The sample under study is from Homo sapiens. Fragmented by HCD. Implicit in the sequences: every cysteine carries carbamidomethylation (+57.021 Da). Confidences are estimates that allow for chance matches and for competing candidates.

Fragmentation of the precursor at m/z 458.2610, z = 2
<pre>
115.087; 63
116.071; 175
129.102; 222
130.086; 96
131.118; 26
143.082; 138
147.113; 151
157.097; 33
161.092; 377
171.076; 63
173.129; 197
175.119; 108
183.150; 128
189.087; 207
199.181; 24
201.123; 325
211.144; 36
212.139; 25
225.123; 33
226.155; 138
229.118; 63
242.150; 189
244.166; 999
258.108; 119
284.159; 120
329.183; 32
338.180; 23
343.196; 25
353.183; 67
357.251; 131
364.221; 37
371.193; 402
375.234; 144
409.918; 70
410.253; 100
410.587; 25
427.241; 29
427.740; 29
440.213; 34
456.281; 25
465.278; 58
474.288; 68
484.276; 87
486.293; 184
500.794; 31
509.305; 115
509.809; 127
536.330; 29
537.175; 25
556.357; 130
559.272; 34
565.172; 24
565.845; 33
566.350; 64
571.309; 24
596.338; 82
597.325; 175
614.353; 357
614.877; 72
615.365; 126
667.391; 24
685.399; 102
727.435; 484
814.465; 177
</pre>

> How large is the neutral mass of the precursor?
Using (m/z − 1.00728) × 2, the mass is 914.507 Da.

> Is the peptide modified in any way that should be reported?
Modifications to report: none.

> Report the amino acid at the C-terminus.
Lysine, i.e. K.

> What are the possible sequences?
* TSLQEIPK 0.99

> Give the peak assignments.
147.11 (y1); 244.17 (y2); 357.25 (y3); 486.29 (y4); 614.35 (y5); 727.44 (y6); 364.22 (y6(2+)); 814.47 (y7); 189.09 (b2); 559.27 (b5); 129.10 (y1-18); 130.09 (y1-17); 226.16 (y2-18); 596.34 (y5-18); 597.33 (y5-17); 171.08 (b2-18); 284.16 (b3-18); 161.09 (a2); 173.13 (int. SL-28); 183.15 (int. IP-28); 201.12 (int. SL); 211.14 (int. IP); 242.15 (int. LQ); 258.11 (int. QE); 329.18 (int. SLQ); 353.18 (int. LQE-18); 371.19 (int. LQE); 484.28 (int. LQEI)

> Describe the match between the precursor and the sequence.
Calculated m/z: 458.2609; error: +0.2 ppm.

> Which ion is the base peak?
At m/z 244.166 the ion is y2, which denotes the last 2 residues (PK), charge 1+.

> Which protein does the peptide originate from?
Phosphatidylinositol polyphosphate 5-phosphatase type IV (INPP5E, Q9NRR6), residues 135 to 142.

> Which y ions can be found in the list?
y1, y2, y3, y4, y5, y6 and y7.